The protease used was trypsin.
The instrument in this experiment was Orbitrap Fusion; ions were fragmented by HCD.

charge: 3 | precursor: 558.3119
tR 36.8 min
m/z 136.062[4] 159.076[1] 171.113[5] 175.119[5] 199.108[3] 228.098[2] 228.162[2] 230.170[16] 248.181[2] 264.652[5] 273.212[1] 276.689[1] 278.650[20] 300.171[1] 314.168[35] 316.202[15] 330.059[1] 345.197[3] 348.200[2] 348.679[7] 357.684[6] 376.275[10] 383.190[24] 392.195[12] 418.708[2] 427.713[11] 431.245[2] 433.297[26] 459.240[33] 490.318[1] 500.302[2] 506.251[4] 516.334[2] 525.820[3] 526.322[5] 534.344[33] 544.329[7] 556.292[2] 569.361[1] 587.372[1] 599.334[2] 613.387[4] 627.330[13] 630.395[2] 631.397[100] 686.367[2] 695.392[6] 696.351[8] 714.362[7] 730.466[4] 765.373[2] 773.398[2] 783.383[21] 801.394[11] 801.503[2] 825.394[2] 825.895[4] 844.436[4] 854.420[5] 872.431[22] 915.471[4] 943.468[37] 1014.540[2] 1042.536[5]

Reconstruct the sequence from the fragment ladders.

In neutral form, the 3+ precursor at m/z 558.3119 has a mass of 1671.914 Da.

Reading from the C-terminal end, the y series starts at water plus a proton (19.018):
y1 376.275: +357.257 = K(+229.16)
y2 433.297: +57.022 = G
y3 534.344: +101.047 = T
y4 631.397: +97.053 = P
y5 730.466: +99.069 = V
y6 801.503: +71.037 = A
Gap from the last y ion to MH+: 871.42 = a gap that this step does not resolve

Beginning at a proton (1.007), read the b ions from the N-terminus:
b1 345.197: +344.190 = D with the terminal +229.16
b2 459.240: +114.043 = N
b3 556.292: +97.052 = P
b4 627.330: +71.038 = A
b5 714.362: +87.032 = S
b6 801.394: +87.032 = S
b7 872.431: +71.037 = A
b8 943.468: +71.037 = A
b9 1042.536: +99.068 = V

We match the spectrum to [TMT6plex]-DNPASSAAVPTGK[TMT6plex], calculated mass 1671.920 Da.

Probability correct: 99%
Peak identities: 159.076 [internal-AS] | 171.113 [internal-AV] | 199.108 [internal-PT] | 230.170 [cleaved tag] | 316.202 [y4²⁺] | 345.197 [b1] | 376.275 [y1] | 431.245 [a2] | 433.297 [y2] | 459.240 [b2] | 516.334 [y3-H2O] | 534.344 [y3] | 556.292 [b3] | 599.334 [y11-NH3²⁺] | 613.387 [y4-H2O] | 627.330 [b4] | 631.397 [y4] | 686.367 [a5] | 696.351 [b5-H2O] | 714.362 [b5] | 730.466 [y5] | 773.398 [a6] | 783.383 [b6-H2O] | 801.394 [b6] | 801.503 [y6] | 844.436 [a7] | 854.420 [b7-H2O] | 872.431 [b7] | 915.471 [a8] | 943.468 [b8] | 1014.540 [a9] | 1042.536 [b9]